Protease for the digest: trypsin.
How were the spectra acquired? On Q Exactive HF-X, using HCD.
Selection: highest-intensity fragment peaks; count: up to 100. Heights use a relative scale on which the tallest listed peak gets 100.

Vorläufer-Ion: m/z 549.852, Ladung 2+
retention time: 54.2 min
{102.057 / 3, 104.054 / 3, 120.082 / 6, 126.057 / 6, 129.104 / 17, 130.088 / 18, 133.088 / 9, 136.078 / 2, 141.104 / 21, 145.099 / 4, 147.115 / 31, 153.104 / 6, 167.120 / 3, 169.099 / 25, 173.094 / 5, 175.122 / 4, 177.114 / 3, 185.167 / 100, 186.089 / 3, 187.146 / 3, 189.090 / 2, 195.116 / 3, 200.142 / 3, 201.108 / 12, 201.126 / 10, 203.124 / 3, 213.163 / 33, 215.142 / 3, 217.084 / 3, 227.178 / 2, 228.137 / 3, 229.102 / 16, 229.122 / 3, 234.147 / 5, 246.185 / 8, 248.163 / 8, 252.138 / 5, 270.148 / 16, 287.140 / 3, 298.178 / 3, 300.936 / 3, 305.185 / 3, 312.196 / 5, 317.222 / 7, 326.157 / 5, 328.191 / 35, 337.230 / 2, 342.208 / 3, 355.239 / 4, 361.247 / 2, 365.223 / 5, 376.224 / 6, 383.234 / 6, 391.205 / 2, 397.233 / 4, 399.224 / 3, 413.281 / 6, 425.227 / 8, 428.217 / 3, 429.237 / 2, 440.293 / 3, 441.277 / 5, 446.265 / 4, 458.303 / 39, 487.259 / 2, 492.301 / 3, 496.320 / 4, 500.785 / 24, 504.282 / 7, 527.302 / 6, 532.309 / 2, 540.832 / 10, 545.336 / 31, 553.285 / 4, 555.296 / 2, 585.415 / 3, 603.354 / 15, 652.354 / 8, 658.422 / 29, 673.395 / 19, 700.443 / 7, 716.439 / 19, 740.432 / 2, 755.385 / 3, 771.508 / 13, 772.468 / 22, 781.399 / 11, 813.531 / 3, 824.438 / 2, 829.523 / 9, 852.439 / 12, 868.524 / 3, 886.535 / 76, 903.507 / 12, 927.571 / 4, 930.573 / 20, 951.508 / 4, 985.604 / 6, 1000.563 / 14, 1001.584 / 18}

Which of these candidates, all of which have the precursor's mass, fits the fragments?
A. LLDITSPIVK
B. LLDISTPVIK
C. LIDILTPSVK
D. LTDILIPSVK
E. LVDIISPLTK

E, which is LVDIISPLTK. b and y ions matched: 6 for A, 5 for B, 5 for C, 4 for D and 12 for E.

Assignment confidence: secure
Matched peaks:
| m/z | ion |
|---|---|
| 129.10 | y1-18 |
| 130.09 | y1-17 |
| 147.12 | y1 |
| 185.17 | a2 |
| 187.15 | LT-28 internal |
| 201.13 | IS internal |
| 213.16 | b2 |
| 215.14 | LT internal |
| 227.18 | II internal |
| 229.12 | DI internal |
| 248.16 | y2 |
| 298.18 | ISP internal |
| 312.20 | PLT internal |
| 328.19 | b3 |
| 342.21 | DII internal |
| 361.25 | y3 |
| 413.28 | a4 |
| 429.24 | DIIS internal |
| 440.29 | y4-18 |
| 441.28 | b4 |
| 458.30 | y4 |
| 545.34 | y5 |
| 658.42 | y6 |
| 771.51 | y7 |
| 868.52 | y8-18 |
| 886.54 | y8 |
| 985.60 | y9 |